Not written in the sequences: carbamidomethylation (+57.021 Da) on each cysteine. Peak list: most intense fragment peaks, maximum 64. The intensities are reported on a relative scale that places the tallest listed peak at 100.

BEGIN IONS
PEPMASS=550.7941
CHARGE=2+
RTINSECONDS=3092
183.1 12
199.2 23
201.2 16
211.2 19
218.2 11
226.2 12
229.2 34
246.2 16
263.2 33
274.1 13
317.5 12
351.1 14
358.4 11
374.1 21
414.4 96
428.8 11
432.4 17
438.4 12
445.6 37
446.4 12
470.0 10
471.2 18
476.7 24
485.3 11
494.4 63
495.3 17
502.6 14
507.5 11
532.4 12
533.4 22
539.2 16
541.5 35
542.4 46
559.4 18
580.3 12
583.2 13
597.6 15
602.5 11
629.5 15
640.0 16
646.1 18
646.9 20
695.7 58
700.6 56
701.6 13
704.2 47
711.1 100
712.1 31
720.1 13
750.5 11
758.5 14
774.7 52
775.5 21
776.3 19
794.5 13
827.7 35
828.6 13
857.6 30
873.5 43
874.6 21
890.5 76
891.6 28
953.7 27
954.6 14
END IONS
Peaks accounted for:
m/z 211.2: b2-NH3+
m/z 274.1: y2+
m/z 414.4: b4+
m/z 471.2: b5+
m/z 502.6: y4+
m/z 559.4: y5+
m/z 827.7: b9+
m/z 828.6: b9+ isotope
m/z 873.5: y9+
m/z 874.6: y9+ isotope
Candidates:
1. NLEGGAGEVVR, probability 55%
2. PIDVATDEIK, probability 5%
The evidence is split between these peptides.

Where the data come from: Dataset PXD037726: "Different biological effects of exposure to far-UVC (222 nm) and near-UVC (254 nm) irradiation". Sample species: Homo sapiens. Epidermis of reconstructed human skin removed, urea/thiourea lysis, DTT reduction, iodoacetamide alkylation, trypsin digestion, C18 StageTip desalting; nanoLC (PicoFrit C18, 212 min gradient) on LTQ Orbitrap Velos, data-dependent top-20 CID, label-free. Experimental condition: strain: reconstructed human skin (full-thickness, in vitro); material: epidermis; treatment: unirradiated control; time: 0 hour. Proteolysis: trypsin. Measured on LTQ Orbitrap Velos (CID). Fragment m/z values are accurate only to about 0.5.